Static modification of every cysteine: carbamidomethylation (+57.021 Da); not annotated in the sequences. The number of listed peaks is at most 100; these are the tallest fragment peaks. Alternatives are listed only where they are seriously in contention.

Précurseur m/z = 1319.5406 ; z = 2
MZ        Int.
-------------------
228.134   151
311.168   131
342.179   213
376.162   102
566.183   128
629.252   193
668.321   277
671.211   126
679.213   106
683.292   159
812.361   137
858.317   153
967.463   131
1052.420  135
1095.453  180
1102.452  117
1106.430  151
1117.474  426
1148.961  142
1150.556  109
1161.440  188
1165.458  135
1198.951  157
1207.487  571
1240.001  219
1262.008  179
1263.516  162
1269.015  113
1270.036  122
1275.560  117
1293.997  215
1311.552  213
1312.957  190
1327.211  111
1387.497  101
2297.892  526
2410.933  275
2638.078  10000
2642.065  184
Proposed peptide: NLNPVCGTDMNTYSNECTLCM(ox)K (40%); NLNPVCGTDM(ox)NTYSNECTLCMK (20%)
Neutral mass: 2637.067 Da
Identified fragments, assuming the first: y5 (668.321), y19^2 (1148.961), y20 (2410.933), b2 (228.134), b3 (342.179), b10 (1102.452), p (2638.078)

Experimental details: Species: Mus musculus. The digestion used trypsin. Note that the instrument was timsTOF Pro. Fragment peaks have been charge-reduced to 1+ wherever their charge could be determined.